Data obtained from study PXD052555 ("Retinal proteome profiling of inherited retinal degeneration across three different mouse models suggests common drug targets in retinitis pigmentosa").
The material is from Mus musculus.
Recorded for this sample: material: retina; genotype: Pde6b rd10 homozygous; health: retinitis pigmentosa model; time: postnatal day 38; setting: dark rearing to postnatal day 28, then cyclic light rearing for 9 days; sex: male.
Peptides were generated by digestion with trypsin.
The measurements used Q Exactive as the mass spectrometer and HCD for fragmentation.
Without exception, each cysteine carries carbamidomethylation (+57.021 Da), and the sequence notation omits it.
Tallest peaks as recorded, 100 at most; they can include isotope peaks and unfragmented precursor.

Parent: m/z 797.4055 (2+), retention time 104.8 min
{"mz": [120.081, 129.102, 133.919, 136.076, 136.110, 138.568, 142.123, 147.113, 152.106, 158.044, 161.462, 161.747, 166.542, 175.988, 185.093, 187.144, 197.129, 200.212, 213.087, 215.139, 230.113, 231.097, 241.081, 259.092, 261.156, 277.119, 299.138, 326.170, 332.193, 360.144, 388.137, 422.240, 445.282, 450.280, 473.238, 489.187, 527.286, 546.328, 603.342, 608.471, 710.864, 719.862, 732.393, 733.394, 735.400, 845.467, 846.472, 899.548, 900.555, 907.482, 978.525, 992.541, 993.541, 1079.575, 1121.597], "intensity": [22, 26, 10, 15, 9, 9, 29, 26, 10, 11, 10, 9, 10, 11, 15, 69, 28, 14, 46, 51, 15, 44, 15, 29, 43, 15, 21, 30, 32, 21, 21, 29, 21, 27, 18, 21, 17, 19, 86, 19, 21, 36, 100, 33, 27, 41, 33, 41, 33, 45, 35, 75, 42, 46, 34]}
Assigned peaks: 147.11 y1 +K, 261.16 y2 +N, 332.19 y3 +A, 445.28 y4 +L, 546.33 y5 +T, 603.34 y6 +G, 732.39 y7 +E, 845.47 y8 +I, 992.54 y9 +F, 1121.60 y10 +E, 215.14 b2 +LT, 129.10 y1-H2O, 197.13 b2-H2O, 326.17 b3-H2O, 187.14 a2, 213.09 internal-TE-H2O, 231.10 internal-TE, 241.08 internal-EE-H2O, 259.09 internal-EE, 277.12 internal-EF, 388.14 internal-EEE, 489.19 internal-TEEE, 120.08 imm. F, 733.39 y7+i, 846.47 y8+i, 993.54 y9+i
Match: LTEEEFIEGTLANK - firm, 99%
Precursor error: +1.9 ppm; Explained intensity: 62%; Backbone bonds with an ion: 11 of 13; Protein's organism: Mus musculus; Observed mass: 1592.796 Da; Order not fixed by the main ion series: L1-T2